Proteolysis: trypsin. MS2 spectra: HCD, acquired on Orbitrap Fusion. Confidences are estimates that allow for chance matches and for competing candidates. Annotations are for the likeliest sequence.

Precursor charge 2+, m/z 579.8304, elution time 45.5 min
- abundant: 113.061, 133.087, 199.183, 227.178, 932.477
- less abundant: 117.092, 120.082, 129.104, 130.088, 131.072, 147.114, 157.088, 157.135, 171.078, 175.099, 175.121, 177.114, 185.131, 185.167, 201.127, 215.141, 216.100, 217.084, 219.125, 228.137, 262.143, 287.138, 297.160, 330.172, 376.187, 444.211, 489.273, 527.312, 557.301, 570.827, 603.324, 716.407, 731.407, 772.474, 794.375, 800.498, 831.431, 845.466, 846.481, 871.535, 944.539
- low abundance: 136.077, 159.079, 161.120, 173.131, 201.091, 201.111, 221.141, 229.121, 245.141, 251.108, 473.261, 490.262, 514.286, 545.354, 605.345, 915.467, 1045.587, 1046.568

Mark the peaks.
y1-H2O at 129.10, y1-NH3 at 130.09, y1 at 147.11, a2 at 199.18, DL-CO internal at 201.13, IT internal at 215.14, TD internal at 217.08, b2 at 227.18, LN internal at 228.14, DL internal at 229.12, y2 at 262.14, ITD internal at 330.17, y3 at 376.19, TDLN internal at 444.21, y4 at 489.27, y9-H2O 2+ at 514.29, precursor-H2O 2+ at 570.83, y6 at 716.41, y7 at 831.43, y8 at 932.48

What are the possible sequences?
LITDLNLNDK [almost certain, 99%]

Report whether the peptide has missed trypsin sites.
It has none.

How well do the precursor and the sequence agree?
The theoretical m/z is 579.8219, which gives an error of +14.7 ppm.

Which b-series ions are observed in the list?
b2.

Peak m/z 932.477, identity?
Ion: y8. m/z: 932.477. Corresponds to the last 8 residues (TDLNLNDK), charge 1+.